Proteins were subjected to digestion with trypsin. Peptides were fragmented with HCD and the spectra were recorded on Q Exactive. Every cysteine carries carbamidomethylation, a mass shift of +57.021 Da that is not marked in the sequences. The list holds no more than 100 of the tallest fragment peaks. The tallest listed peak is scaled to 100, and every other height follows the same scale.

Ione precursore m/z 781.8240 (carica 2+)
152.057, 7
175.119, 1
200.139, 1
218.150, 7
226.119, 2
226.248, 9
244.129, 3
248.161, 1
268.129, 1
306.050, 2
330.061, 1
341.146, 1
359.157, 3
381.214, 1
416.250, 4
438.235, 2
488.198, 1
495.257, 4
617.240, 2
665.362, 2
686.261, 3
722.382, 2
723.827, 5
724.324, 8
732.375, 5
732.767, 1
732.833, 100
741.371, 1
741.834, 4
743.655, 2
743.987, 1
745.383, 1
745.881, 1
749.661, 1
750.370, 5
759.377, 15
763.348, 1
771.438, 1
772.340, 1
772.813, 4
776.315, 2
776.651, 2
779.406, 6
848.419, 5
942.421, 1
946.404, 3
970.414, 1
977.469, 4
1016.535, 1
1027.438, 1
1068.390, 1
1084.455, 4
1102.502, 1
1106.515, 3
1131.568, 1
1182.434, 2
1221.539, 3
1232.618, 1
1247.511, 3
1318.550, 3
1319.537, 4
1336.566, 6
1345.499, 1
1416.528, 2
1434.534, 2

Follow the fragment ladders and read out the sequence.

Converting the precursor at m/z 781.8240 (2+) to neutral mass gives 1561.633 Da.

y ladder from the C-terminus, baseline water + proton = 19.018:
y2 218.150: +199.132 = possibly A + K
y3 381.214: +163.064 = Y
y4 438.235: +57.021 = G
y5 495.257: +57.022 = G
y7 665.362: +170.105 = possibly A + V, or G + L/I
y8 722.382: +57.020 = G
y9 779.406: +57.024 = G
y10 946.404: +166.998 = S(+79.97)
y 1434.534: +488.130 = an unresolved gap
Gap between the last y ion and the whole peptide (MH+): 128.11 = K

The b ladder begins at 1.007 (a proton) and is read from the N-terminus:
b2 244.129: +243.122 = possibly D + K, or R + S
b3 359.157: +115.028 = D
b4 488.198: +129.041 = E
b5 617.240: +129.042 = E
b 1068.390: +451.150 = an unresolved gap
b 1182.434: +114.044 = perhaps N, or G + G
b 1345.499: +163.065 = Y
b 1416.528: +71.029 = A
From: last b ion; to: whole peptide (MH+ - H2O); difference: 128.10 = K

Across the two ladders, b 244.129 to the complement of y 1434.534: 115.02 = D

Putting the steps together: KDDEES[Phospho]GG<gap 170.105>GGYAK. This is not a full sequence.

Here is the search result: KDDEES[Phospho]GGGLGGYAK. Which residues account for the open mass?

- GL: calculated 170.106, observed 170.105
Whole peptide: calculated 1561.630 Da, measured 1561.633.

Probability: 0.99
What each peak is: 218.150 -> y2 +AK, 381.214 -> y3 +Y, 438.235 -> y4 +G, 495.257 -> y5 +G, 665.362 -> y7 +GL, 722.382 -> y8 +G, 779.406 -> y9 +G, 946.404 -> y10 +S[Phospho], 1434.534 -> y14, 244.129 -> b2 +KD, 359.157 -> b3 +D, 488.198 -> b4 +E, 617.240 -> b5 +E, 1068.390 -> b10, 1182.434 -> b12 +GG, 1345.499 -> b13 +Y, 1416.528 -> b14 +A, 200.139 -> y2-H2O, 848.419 -> y10-H3PO4, 977.469 -> y11-H3PO4, 1106.515 -> y12-H3PO4, 1221.539 -> y13-H3PO4, 1336.566 -> y14-H3PO4, 226.119 -> b2-H2O, 341.146 -> b3-H2O, 686.261 -> b6-H3PO4, 970.414 -> b10-H3PO4, 1027.438 -> b11-H3PO4, 1084.455 -> b12-H3PO4, 1247.511 -> b13-H3PO4, 1318.550 -> b14-H3PO4, 732.833 -> p-H3PO4^2+, 772.813 -> p-H2O^2+